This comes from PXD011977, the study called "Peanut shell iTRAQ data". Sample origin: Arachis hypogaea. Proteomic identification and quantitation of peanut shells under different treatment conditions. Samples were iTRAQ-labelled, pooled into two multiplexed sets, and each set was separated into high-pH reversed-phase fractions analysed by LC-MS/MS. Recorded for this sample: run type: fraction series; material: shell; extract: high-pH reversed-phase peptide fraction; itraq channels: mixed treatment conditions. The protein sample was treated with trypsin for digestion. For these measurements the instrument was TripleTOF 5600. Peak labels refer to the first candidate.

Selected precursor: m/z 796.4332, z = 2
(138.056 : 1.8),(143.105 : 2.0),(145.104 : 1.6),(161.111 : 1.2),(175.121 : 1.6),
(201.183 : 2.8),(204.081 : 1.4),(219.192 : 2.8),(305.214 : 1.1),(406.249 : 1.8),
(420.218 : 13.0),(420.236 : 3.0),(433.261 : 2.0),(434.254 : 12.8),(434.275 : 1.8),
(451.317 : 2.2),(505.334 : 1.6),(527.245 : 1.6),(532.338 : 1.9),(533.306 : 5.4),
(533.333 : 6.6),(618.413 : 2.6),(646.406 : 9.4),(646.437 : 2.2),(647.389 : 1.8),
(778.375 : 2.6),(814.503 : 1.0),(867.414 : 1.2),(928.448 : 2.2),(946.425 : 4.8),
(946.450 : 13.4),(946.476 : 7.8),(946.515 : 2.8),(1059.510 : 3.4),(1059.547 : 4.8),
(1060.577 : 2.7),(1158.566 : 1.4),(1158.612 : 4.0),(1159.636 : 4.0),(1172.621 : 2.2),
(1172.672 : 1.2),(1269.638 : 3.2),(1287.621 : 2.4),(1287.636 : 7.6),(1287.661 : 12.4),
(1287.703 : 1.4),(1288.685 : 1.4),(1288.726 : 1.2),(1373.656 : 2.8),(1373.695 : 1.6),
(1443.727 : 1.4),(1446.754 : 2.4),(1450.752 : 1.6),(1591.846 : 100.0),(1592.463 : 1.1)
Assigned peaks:
y1 +R 175.12
y4 +GST 420.22
y8 778.38
y10 +PA 946.45
y11 +L 1059.55
y12 +V 1158.61
b1 +[+304.2054]-E 434.25
b2 +V 533.33
b3 +L 646.41
b5 +PA 814.50
y10-18 928.45
a2 505.33
a3 618.41
internal PAGSVD 527.25
tag ion 305.21
Call: [+304.2054]-EVLPAGSVDGSTR, probability 0.99
Modifications: an iTRAQ 8-plex tag on the N-terminus
Elemental formula: C60[13C]7H114N19[15N]O24
Theoretical neutral mass: 1590.8520 Da
Matched intensity: 27%
Backbone bonds with an ion: 6 of 12
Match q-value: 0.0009